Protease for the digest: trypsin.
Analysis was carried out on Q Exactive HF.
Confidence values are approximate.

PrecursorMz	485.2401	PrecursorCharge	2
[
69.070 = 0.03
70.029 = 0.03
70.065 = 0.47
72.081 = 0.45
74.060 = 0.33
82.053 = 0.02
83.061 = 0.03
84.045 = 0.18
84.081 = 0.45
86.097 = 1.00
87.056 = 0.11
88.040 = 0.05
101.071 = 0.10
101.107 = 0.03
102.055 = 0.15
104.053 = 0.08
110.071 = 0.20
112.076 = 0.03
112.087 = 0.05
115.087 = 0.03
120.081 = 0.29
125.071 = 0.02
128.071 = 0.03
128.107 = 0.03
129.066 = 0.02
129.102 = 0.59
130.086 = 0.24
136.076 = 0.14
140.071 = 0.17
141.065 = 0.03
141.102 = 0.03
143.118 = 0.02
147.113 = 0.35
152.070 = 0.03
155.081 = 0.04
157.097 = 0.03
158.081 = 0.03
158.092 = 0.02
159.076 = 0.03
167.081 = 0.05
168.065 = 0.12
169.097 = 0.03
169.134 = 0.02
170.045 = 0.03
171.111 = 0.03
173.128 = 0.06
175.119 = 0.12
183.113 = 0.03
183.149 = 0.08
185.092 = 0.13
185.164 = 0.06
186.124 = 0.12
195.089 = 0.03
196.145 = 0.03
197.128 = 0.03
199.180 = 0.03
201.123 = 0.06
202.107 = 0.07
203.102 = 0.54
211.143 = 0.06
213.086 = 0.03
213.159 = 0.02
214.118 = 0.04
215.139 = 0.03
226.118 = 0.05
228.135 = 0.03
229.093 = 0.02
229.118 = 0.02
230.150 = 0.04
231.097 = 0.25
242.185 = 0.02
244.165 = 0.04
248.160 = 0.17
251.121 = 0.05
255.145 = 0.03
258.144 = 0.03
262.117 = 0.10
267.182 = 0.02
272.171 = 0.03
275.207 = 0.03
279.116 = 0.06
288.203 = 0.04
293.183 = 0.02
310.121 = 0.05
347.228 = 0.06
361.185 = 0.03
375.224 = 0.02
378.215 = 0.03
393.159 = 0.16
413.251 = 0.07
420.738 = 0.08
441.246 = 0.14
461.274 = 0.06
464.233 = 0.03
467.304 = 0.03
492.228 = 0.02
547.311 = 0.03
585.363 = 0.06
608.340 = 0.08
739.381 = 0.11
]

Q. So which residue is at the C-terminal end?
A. K, lysine.

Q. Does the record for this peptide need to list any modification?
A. Nope.

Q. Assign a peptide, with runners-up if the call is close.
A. TEMFNVTK, firm, 99%

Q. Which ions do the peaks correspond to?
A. {"72.081": "imm. V", "74.060": "a1", "84.045": "imm. E-18", "84.081": "imm. K-17", "87.056": "imm. N", "101.107": "imm. K", "102.055": "imm. E", "104.053": "imm. M", "120.081": "imm. F", "129.102": "y1-18", "130.086": "y1-17", "147.113": "y1", "203.102": "a2", "213.086": "b2-18", "230.150": "y2-18", "231.097": "b2", "248.160": "y2", "347.228": "y3", "361.185": "y6-18^2+", "393.159": "internal MFN", "461.274": "y4", "492.228": "internal MFNV", "608.340": "y5", "739.381": "y6"}

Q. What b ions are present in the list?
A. b2.

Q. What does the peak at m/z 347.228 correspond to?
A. The peak at m/z 347.228 is the ion y3, which here means the last 3 residues (VTK), charge 1+.